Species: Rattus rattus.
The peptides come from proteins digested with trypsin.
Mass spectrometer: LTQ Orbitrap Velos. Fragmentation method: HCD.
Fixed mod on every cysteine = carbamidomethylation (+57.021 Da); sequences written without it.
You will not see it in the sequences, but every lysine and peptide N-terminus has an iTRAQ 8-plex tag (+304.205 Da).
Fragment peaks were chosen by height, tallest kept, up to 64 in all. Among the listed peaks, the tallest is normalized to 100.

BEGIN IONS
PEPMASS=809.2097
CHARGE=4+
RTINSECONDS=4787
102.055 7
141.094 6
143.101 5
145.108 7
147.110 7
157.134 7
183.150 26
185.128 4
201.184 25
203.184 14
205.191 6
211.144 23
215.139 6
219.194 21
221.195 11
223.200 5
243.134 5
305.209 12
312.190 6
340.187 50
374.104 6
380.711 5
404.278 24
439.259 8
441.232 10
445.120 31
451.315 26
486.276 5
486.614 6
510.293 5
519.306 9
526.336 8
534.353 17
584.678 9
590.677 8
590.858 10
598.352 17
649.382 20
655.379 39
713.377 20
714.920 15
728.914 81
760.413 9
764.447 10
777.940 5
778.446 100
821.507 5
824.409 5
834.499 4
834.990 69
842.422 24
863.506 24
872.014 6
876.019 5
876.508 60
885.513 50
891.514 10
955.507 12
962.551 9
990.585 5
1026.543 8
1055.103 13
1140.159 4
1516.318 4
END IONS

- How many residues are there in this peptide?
  It has 20 residues.

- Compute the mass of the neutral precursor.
  Subtract 1.00728 from the m/z and multiply the result by 4: 3232.810 Da.

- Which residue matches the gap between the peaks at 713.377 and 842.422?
  Measured gap 129.045 versus residue mass 129.043: a match to glutamate (E).

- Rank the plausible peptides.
  VSQKEEFVLTPIEVAIEDM[Oxidation]K (99%)

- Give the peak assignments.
  102.055 immonium E; 157.134 int AI-28; 183.150 int PI-28; 185.128 int AI; 211.144 int PI; 215.139 int LT; 243.134 int IE; 305.209 cleaved tag; 312.190 int LTP; 340.187 int PIE; 404.278 b_1; 439.259 int PIEV; 441.232 int TPIE; 451.315 y_1; 510.293 int PIEVA; 526.336 b_4^2; 534.353 y_2-64; 590.858 b_5^2; 598.352 y_2; 649.382 y_3-64; 655.379 b_6^2; 713.377 y_3; 728.914 b_7^2; 778.446 b_8^2; 824.409 y_4-18; 834.990 b_9^2; 842.422 y_4; 876.508 b_10-18^2; 885.513 b_10^2; 891.514 y_5-64; 955.507 y_5; 962.551 y_6-64; 990.585 b_12^2; 1026.543 y_6; 1055.103 b_13^2; 1140.159 b_15^2